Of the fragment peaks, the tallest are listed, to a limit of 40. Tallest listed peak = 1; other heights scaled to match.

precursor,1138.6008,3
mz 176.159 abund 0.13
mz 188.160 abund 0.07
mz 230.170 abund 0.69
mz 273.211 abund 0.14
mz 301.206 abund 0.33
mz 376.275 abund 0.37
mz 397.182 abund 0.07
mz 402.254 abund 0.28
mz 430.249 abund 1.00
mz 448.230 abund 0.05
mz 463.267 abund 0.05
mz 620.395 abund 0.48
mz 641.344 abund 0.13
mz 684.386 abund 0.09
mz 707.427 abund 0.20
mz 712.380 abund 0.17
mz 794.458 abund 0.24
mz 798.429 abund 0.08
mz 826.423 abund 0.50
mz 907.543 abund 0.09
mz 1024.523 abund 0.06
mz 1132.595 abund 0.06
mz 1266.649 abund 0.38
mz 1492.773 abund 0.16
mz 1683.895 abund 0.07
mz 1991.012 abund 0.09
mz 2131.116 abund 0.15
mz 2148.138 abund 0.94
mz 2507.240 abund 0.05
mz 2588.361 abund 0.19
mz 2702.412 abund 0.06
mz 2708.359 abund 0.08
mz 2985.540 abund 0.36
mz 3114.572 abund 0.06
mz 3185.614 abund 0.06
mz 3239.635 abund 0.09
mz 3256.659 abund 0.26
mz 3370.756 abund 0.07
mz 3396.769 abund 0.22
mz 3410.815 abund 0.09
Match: [TMT6plex]-AEPNANPTLEPPNRPATSFSWISSPFK[TMT6plex]
Conf.: 99%
Close rivals: n/a
Elemental formula: C150[13C]8H239N37[15N]2O45
Precursor error: -0.5 ppm
Intensity explained: 81%
Source protein: Ferlin C-terminal domain-containing protein (NEMVEDRAFT_v1g118385, A7SHC6)
Position in protein: 117-143
Neutral mass: 3412.781 Da
Residues the ladder does not order: P3-N4, P7-T8, L9-E10, P11-R14, P15-W21, P25-F26
Matched peaks:
- 230.170: intact tag
- 273.211: a1
- 301.206: b1
- 376.275: y1
- 397.182: internal-PNAN
- 402.254: a2
- 430.249: b2
- 620.395: y3
- 641.344: b4
- 684.386: a5
- 707.427: y4
- 712.380: b5
- 794.458: y5
- 798.429: a6
- 826.423: b6
- 907.543: y6
- 1024.523: b8
- 1132.595: parent-H2O 3+
- 1266.649: b10
- 1492.773: y25 2+
- 1683.895: y13
- 2131.116: y17-NH3
- 2148.138: y17
- 2507.240: b21
- 2588.361: y21
- 2702.412: y22

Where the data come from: Species sampled: Nematostella vectensis. Enzyme: trypsin. Mass spectrometer used: Q Exactive.